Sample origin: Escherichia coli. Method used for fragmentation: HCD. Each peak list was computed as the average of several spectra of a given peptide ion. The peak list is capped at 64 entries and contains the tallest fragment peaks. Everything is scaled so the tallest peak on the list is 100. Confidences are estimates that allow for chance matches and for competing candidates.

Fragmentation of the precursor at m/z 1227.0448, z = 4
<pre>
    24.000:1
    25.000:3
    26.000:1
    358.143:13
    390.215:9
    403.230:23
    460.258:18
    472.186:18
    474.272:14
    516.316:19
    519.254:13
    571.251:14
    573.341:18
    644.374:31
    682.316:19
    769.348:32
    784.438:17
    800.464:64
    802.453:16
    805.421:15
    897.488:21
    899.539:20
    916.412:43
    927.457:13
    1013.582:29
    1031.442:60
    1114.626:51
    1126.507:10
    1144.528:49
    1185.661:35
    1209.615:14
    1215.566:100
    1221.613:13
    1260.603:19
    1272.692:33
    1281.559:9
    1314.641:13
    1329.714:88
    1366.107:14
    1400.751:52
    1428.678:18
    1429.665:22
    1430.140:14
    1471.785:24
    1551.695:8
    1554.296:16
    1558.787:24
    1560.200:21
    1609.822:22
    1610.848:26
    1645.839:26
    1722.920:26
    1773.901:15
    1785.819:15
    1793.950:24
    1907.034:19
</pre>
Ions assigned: 390.215 (y3 +QSR); 519.254 (y4 +E); 682.316 (y5 +Y); 769.348 (y6 +S); 916.412 (y7 +F); 1031.442 (y8 +D); 1144.528 (y9 +L); 1215.566 (y10 +A); 1314.641 (y11 +V); 1428.678 (y12 +N); 1785.819 (y15 +PME); 1126.507 (y9-H2O); 1551.695 (b27-H2O²⁺); 358.143 (int(PME)); 472.186 (int(PMEN)); 571.251 (int(PMENV)); 1429.665 (y12 isotope)
Top hit: FQTTEYPTYKHDTSDYGFSYGAGLQFN(deam)PMENVALDFSYEQSR
Confidence: 70%
Close rivals: FQTTEYPTYKHDTSDYGFSYGAGLQFNPMEN(deam)VALDFSYEQSR (20%)
Protein: Outer membrane protein X (ompX, P0A917)
Organism: Escherichia coli